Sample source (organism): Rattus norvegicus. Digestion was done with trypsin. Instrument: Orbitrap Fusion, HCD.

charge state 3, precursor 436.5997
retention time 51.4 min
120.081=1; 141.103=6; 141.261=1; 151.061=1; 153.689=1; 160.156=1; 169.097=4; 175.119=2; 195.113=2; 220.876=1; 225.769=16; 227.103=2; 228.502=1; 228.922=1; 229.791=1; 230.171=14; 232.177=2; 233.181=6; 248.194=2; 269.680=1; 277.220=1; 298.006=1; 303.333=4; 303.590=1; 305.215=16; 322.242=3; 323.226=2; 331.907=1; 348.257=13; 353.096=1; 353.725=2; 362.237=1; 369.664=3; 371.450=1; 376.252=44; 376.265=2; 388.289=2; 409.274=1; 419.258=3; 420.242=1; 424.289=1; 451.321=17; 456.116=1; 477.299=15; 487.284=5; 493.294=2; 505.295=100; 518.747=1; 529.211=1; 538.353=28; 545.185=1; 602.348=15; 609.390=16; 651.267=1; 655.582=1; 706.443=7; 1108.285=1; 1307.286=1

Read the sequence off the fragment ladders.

A neutral mass of 1306.777 Da follows from the precursor at m/z 436.5997 with charge 3+.

With water plus a proton (19.018) as the starting point, the y ladder from the C-terminus reads:
y1 451.321: +432.303 = K(+304.21)
y2 538.353: +87.032 = S
y3 609.390: +71.037 = A
y4 706.443: +97.053 = P
Subtract the last y ion from the whole peptide (MH+): 601.34 = a stretch that the mass alone does not identify

Here is the b series, read from the N-terminus and starting from a proton (1.007):
b1 376.252: +375.245 = A with the terminal +304.21
b2 505.295: +129.043 = E
b3 602.348: +97.053 = P

The matching peptide is (tmtpro)-AEPPASK(tmtpro); 1306.774 Da is its calculated mass.

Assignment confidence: 0.95
Labelled peaks: {"y1+": 451.321, "y2+": 538.353, "y2++": 269.680, "y3+": 609.390, "y4+": 706.443, "y4++": 353.725, "b1+": 376.252, "b2+": 505.295, "b3+": 602.348, "b2-H2O+": 487.284, "a1+": 348.257, "a2+": 477.299, "PA-CO internal": 141.103, "PA internal": 169.097, "PP internal": 195.113, "EP internal": 227.103, "whole tag": 305.215}